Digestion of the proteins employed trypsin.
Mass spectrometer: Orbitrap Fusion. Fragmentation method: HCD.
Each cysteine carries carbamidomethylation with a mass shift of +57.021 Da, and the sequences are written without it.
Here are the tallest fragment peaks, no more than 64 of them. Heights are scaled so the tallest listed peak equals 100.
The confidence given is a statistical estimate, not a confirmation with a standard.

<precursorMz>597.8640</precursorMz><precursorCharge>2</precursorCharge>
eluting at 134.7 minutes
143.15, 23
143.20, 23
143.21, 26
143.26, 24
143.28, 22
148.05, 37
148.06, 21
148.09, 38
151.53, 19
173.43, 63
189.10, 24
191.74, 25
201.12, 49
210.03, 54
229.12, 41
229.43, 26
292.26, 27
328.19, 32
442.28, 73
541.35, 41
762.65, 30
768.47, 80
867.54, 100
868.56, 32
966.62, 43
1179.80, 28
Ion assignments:
201.12 a(2)
229.12 b(2)
328.19 b(3)
442.28 y(4)
541.35 y(5)
768.47 y(7)
867.54 y(8)
966.62 y(9)
Ranking:
* DLVVNLVPLGR, probability 0.99
PTMs: none
Mass error: +0.2 ppm
Matched intensity: 46%
Backbone bonds with an ion: 5 of 10
Observed mass: 1193.713 Da
Residues the ladder does not order: D1-L2, N5-L6, P8-R11